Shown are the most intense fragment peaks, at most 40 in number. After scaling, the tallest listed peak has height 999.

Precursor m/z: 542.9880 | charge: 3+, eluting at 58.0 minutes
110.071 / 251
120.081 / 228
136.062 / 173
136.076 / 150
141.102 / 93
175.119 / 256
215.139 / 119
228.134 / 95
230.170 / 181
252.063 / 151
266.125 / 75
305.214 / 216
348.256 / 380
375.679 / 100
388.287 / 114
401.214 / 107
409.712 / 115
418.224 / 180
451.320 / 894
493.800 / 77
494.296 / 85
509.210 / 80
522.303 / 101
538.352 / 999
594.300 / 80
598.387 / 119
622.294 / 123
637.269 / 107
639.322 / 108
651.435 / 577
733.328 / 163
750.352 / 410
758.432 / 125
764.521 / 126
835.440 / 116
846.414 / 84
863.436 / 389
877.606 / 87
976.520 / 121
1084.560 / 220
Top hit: LNEQHQLILSK[TMTpro] (near certain, 99%)
Chemical formula: C66[13C]7H124N18[15N]2O21 | Calculated mass: 1625.9425 Da | Error: -0.2 ppm | Explained intensity: 61% | Bond coverage: 7 of 10 | Protein match: Small ArfGAP 1 (Smap1, A0ABK0L9X6) | Species: Rattus norvegicus | Measured neutral mass: 1625.942 Da | Residues whose order the peaks leave open: L1-N2, E3-H5
Marked peaks:
110.071 / 251 <imm H>
120.081 / 228 <none>
136.062 / 173 <none>
136.076 / 150 <none>
141.102 / 93 <none>
175.119 / 256 <none>
215.139 / 119 <none>
228.134 / 95 <b2>
230.170 / 181 <none>
252.063 / 151 <none>
266.125 / 75 <internal QH>
305.214 / 216 <whole tag>
348.256 / 380 <none>
375.679 / 100 <b6^2>
388.287 / 114 <none>
401.214 / 107 <none>
409.712 / 115 <none>
418.224 / 180 <none>
451.320 / 894 <y1>
493.800 / 77 <none>
494.296 / 85 <none>
509.210 / 80 <internal NEQH>
522.303 / 101 <none>
538.352 / 999 <y2>
594.300 / 80 <a5>
598.387 / 119 <none>
622.294 / 123 <b5>
637.269 / 107 <none>
639.322 / 108 <none>
651.435 / 577 <y3>
733.328 / 163 <b6-NH3>
750.352 / 410 <b6>
758.432 / 125 <none>
764.521 / 126 <y4>
835.440 / 116 <a7>
846.414 / 84 <b7-NH3>
863.436 / 389 <b7>
877.606 / 87 <y5>
976.520 / 121 <b8>
1084.560 / 220 <none>

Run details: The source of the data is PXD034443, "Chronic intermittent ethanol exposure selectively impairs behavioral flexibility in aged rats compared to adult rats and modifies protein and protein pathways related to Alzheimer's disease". Source species: Rattus norvegicus. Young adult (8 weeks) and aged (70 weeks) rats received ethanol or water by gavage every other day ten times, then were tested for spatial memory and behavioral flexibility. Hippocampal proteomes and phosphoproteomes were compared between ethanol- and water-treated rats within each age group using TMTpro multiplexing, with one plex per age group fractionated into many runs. Sample details: material: hippocampus; time: aged (70 weeks old at start); extract: phosphopeptide enrichment; tmt mix: ethanol gavage and water gavage rats; fraction: 4. The digest was prepared with trypsin. The data come from Q Exactive HF.